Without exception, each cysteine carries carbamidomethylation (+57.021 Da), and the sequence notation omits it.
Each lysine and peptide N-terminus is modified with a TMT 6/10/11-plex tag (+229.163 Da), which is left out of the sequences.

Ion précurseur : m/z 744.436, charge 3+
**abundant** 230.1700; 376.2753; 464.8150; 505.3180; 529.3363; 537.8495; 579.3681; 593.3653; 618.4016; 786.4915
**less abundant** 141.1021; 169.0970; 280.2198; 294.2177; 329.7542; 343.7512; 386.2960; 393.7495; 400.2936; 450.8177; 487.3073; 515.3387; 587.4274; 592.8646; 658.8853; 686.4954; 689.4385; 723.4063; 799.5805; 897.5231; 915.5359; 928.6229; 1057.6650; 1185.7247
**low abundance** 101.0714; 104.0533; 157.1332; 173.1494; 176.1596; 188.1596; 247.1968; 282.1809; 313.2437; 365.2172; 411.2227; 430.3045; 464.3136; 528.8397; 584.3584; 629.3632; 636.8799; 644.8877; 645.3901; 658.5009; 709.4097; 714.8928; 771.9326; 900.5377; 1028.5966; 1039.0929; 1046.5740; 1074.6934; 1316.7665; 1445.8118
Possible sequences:
* KVIEEQMEPALEK (high, 99%)
PTMs: only the fixed ones
Chemical formula: C91[13C]12H174N19[15N]3O29S
Intensity explained: 77%
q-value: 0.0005
Protein match: Leucine-rich PPR motif-containing protein, mitochondrial (Lrpprc, Q6PB66)
Protein positions: 1222-1234
Residues whose order the peaks leave open: none
Peak identities: 376.28 [y1], 505.32 [y2], 618.40 [y3], 689.44 [y4], 786.49 [y5], 393.75 [y5 2+], 915.54 [y6], 1046.57 [y7], 587.43 [b1], 294.22 [b1 2+], 686.50 [b2], 343.75 [b2 2+], 799.58 [b3], 400.29 [b3 2+], 928.62 [b4], 464.82 [b4 2+], 1057.67 [b5], 529.34 [b5 2+], 1185.72 [b6], 593.37 [b6 2+], 1316.77 [b7], 658.89 [b7 2+], 1445.81 [b8], 723.41 [b8 2+], 771.93 [b9 2+], 487.31 [y2-H2O], 897.52 [y6-H2O], 584.36 [b6-H2O 2+], 714.89 [b8-NH3 2+], 658.50 [a2], 141.10 [int PA-CO], 169.10 [int PA], 282.18 [int PAL], 411.22 [int EPAL], 101.07 [imm(Q)], 104.05 [imm(M)], 230.17 [cleaved tag]

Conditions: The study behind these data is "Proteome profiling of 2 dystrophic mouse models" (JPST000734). The sample was prepared from Mus musculus. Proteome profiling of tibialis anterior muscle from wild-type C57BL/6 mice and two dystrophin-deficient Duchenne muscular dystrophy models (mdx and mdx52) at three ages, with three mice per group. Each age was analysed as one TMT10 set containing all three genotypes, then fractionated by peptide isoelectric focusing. Recorded for this sample: strain: C57BL/6 background; material: tibialis anterior muscle; health: mixed: healthy and Duchenne muscular dystrophy models; multiplexed genotypes: wild type, mdx, mdx52 (3 mice each); fraction: IEF fraction 57. The protein sample was treated with trypsin for digestion. Instrument = Q Exactive; fragmentation = HCD.